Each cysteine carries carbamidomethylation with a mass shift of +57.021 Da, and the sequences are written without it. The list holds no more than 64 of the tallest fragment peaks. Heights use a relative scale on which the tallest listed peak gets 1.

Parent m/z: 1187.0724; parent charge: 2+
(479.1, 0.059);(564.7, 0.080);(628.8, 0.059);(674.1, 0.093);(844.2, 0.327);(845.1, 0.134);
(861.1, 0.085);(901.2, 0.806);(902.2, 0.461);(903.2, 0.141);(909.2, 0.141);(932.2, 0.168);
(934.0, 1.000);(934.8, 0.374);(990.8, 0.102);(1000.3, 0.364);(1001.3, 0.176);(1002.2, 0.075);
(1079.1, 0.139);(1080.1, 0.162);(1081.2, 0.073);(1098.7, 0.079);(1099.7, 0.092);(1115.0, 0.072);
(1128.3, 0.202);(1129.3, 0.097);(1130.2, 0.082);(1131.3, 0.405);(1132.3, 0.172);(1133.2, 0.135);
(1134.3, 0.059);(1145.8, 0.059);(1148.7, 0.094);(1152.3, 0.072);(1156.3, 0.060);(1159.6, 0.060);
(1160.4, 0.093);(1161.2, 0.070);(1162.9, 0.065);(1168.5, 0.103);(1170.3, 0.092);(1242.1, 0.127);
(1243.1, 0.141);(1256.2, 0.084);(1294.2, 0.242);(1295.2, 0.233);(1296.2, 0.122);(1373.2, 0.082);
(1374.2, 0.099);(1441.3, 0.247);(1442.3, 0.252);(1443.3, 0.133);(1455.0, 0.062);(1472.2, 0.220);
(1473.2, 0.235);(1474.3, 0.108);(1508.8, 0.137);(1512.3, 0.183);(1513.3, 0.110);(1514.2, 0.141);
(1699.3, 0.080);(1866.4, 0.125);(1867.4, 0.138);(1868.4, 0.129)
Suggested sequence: YDDLPEQAFYMVGGIDEVIAK (99%)
Modified residues: none
Chemical formula: C108H161N23O35S
Intensity explained: 59%
Bond coverage: 9 of 20
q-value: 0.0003
Residues the ladder does not order: Y1-L4, P5-Q7, G14-I15, D16-K21
Assigned peaks: 674.1 y6+; 844.2 y8+; 901.2 y9+; 1000.3 y10+; 1131.3 y11+; 1294.2 y12+; 1441.3 y13+; 934.0 y17++; 861.1 b7+; 932.2 b8+; 1079.1 b9+; 1242.1 b10+; 1373.2 b11+; 1472.2 b12+; 1699.3 b15+; 479.1 a4+; 1512.3 b13-NH3+ or y14+; 845.1 y8+ iso1; 902.2 y9+ iso1; 1001.3 y10+ iso1; 1132.3 y11+ iso1; 1295.2 y12+ iso1; 1442.3 y13+ iso1; 1473.2 b12+ iso1

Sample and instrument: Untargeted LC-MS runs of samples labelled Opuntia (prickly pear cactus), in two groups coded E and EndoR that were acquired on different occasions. Proteins were cut into peptides with trypsin. Acquired with CID fragmentation. Fragment m/z values are accurate only to about 0.5.